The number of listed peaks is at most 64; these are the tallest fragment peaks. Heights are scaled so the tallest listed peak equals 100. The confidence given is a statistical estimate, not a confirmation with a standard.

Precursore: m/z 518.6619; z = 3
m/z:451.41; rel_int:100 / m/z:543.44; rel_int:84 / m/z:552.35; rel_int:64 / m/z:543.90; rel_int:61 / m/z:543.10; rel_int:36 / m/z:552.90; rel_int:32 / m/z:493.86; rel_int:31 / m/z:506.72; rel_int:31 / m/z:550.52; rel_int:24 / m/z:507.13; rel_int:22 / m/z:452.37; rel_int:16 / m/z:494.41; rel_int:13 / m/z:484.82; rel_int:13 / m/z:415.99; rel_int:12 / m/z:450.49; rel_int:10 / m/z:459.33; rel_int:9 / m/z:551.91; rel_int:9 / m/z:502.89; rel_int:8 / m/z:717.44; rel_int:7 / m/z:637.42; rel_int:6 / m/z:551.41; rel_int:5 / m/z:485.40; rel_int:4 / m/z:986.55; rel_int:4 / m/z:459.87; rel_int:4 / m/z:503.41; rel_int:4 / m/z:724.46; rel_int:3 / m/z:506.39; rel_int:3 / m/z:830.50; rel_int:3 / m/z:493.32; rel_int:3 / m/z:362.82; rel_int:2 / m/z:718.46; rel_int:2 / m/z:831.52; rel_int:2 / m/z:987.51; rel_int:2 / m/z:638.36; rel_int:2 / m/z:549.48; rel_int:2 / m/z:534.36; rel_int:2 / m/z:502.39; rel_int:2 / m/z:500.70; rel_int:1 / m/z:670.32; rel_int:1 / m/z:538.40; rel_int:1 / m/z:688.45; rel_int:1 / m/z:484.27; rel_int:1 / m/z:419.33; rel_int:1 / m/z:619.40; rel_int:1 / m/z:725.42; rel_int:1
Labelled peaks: 451.41 y1, 550.52 y2, 637.42 y3, 724.46 y4, 362.82 y4(2+), 717.44 b4, 830.50 b5, 415.99 b5(2+), 459.33 b6(2+), 552.35 b8(2+), 450.49 b6-H2O(2+), 986.55 b7-H2O, 493.86 b7-H2O(2+), 543.44 b8-H2O(2+), 452.37 y1 isotope, 551.41 y2 isotope, 638.36 y3 isotope, 718.46 b4 isotope, 725.42 y4 isotope, 831.52 b5 isotope, 987.51 b7-H2O isotope
Suggested sequence: (+304.21)-IDIALSSVK(+304.21)
Match confidence: firm
Competing matches: none found
Mods: a TMTpro tag on the N-terminus and a TMTpro tag on K9
Monoisotopic mass: 1552.9685 Da
Precursor error: -3.0 ppm
Cleavages seen: 5 of 8
Neutral mass: 1552.964 Da
Residues the ladder does not order: I1-A4

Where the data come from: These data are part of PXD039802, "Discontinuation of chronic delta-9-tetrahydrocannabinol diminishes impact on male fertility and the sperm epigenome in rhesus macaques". Organism of origin: Macaca mulatta. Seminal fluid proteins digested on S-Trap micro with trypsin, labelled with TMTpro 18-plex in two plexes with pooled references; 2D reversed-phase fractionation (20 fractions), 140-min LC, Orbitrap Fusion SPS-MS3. Recorded for this sample: run type: fraction series; material: seminal fluid; mixed conditions: pre-THC, moderate THC, heavy THC and post-discontinuation samples plus pooled reference. The protein sample was treated with trypsin for digestion. Spectra from Orbitrap Fusion. Expect fragment mass errors of up to 0.5 m/z.